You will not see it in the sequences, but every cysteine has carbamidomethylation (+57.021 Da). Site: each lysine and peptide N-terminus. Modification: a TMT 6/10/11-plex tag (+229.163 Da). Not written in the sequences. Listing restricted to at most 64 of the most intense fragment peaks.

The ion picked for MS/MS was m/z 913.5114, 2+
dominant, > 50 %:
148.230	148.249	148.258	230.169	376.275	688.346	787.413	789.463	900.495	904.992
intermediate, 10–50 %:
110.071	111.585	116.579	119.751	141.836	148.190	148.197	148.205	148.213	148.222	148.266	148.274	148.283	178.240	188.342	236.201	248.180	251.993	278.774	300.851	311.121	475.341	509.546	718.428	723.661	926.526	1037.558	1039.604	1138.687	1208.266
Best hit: TQNDVLHAENVK, almost certain
Monoisotopic mass: 1825.0100 Da; Backbone bonds with an ion: 7 of 11; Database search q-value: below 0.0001; Precursor neutral mass: 1825.008 Da; Order taken from the database: T1-D4, E9-N10
Fragment matches:
  110.071 immonium H
  230.169 cleaved tag
  376.275 y1
  475.341 y2
  688.346 b4
  718.428 y4
  787.413 b5
  789.463 y5
  900.495 b6
  904.992 precursor-NH3²⁺
  926.526 y6
  1037.558 b7
  1039.604 y7
  1138.687 y8

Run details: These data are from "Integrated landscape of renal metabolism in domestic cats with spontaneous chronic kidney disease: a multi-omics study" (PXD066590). The sample under study is from Felis catus. Conditions of this sample: material: kidney cortex. Proteins were cut into peptides with trypsin. The experiment used Orbitrap Fusion Lumos as its mass spectrometer.